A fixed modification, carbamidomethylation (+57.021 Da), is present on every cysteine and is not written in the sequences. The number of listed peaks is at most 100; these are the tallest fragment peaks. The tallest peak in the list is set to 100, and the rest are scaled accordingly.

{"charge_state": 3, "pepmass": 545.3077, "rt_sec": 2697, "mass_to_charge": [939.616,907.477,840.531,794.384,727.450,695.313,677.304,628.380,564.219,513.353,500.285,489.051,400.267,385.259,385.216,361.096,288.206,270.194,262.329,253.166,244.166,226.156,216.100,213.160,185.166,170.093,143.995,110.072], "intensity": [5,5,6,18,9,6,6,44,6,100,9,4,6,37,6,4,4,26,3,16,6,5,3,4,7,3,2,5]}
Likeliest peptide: GGTDNHLVLVDLRPK, firm
Chemical formula: C71H120N22O22 | Calculated mass: 1632.8948 Da | Precursor error: +4.0 ppm | Share of listed intensity explained: 75% | Cleavages seen: 8 of 14 | From protein: Serine hydroxymethyltransferase, mitochondrial (SHMT2, P34897) | Residues: 375-389 | Organism: Homo sapiens | Observed mass: 1632.901 Da | Residues whose order the peaks leave open: G1-T3, D4-L7, P14-K15
Labelled peaks: 513.353 = y4, 628.380 = y5, 270.194 = int. LR, 794.384 = b8, 727.450 = y6, 185.166 = int. LV-CO, 840.531 = y7, 244.166 = y2, 695.313 = b7, 400.267 = y3, 677.304 = b7-H2O, 564.219 = b6-H2O, 939.616 = y8, 110.072 = imm H, 226.156 = y2-H2O, 907.477 = b9, 213.160 = int. LV, 216.100 = b3

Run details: Origin (species): Homo sapiens. Fragmentation method: HCD.